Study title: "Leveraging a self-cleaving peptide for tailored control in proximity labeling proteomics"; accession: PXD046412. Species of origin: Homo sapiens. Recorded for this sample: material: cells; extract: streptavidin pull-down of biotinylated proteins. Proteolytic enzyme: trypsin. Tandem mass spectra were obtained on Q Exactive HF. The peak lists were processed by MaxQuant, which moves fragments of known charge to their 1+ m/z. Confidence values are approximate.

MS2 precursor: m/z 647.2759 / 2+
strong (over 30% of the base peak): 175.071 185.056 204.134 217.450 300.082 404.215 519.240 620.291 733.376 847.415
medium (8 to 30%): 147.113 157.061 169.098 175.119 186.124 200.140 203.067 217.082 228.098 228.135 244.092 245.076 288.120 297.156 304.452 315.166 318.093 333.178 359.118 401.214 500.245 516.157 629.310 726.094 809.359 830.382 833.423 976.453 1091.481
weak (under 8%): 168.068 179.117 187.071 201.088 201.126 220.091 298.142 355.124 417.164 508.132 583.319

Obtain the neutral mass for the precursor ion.
The neutral mass is 1292.537 Da, from (m/z − 1.00728) × 2.

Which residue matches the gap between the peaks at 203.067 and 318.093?
gap=115.026; residue=aspartate (D); residue mass=115.027

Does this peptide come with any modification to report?
No.

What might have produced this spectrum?
DSDENLTDAEGK
Estimated confidence: 0.99
Lower-ranked matches: nothing close

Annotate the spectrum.
y1 (147.113), a2 (175.071), b2-H2O (185.056), y2-H2O (186.124), internal DA (187.071), internal NL-CO (200.140), internal AE (201.088), b2 (203.067), y2 (204.134), internal TD (217.082), internal NL (228.135), internal EN (244.092), internal DE (245.076), internal TDA (288.120), b3-H2O (300.082), y3-H2O (315.166), b3 (318.093), y3 (333.178), internal DEN (359.118), y4 (404.215), internal TDAE (417.164), y5 (519.240), y6 (620.291), y7 (733.376), y8-NH3 (830.382), y8 (847.415), y9 (976.453), y10 (1091.481)

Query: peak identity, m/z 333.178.
mz=333.178; ion=y3; description=the last 3 residues (EGK), charge 1+

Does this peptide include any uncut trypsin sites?
Zero missed sites.

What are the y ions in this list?
y1, y2, y3, y4, y5, y6, y7, y8, y9 and y10.